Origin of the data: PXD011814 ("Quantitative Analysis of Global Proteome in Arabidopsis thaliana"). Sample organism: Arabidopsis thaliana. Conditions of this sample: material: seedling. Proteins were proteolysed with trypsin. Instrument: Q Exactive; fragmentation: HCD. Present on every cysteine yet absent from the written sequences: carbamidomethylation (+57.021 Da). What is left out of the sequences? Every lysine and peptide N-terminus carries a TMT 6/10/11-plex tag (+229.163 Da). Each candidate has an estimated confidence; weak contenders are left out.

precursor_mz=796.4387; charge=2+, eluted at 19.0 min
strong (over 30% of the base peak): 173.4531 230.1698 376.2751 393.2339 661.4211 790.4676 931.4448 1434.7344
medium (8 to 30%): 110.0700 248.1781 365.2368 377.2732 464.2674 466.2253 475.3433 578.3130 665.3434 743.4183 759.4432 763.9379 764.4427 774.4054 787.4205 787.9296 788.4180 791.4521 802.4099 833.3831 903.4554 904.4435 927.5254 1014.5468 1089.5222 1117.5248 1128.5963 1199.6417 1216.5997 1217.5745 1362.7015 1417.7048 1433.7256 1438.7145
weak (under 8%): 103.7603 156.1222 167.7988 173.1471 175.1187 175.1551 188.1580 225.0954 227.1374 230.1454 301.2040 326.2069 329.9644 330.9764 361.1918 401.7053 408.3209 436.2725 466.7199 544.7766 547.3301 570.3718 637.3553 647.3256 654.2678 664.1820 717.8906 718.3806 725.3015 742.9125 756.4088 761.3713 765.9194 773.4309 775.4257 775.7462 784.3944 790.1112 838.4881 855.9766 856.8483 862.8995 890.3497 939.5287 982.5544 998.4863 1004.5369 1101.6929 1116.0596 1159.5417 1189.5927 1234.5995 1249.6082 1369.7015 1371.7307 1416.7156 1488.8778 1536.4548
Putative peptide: YANSHEWVK
Posterior probability: 99%
Molecular formula: C68[13C]8H112N16[15N]2O19
Monoisotopic mass: 1590.8560 Da
Stretches of unproven order: none
Peaks accounted for: H immonium 110.0700 | whole tag 230.1698 | a1 365.2368 | y1 376.2751 | b1 393.2339 | b5++ 401.7053 | a2 436.2725 | b2 464.2674 | b6++ 466.2253 | y2 475.3433 | b3 578.3130 | b4-H2O 647.3256 | y3 661.4211 | b4 665.3434 | y4-NH3 773.4309 | a5 774.4054 | b5-H2O 784.3944 | prec-H2O++ 787.4205 | prec-NH3++ 787.9296 | y4 790.4676 | b5 802.4099 | a6 903.4554 | y5 927.5254 | b6 931.4448 | y6 1014.5468 | a7 1089.5222 | b7 1117.5248 | y7 1128.5963 | y8 1199.6417 | b8 1216.5997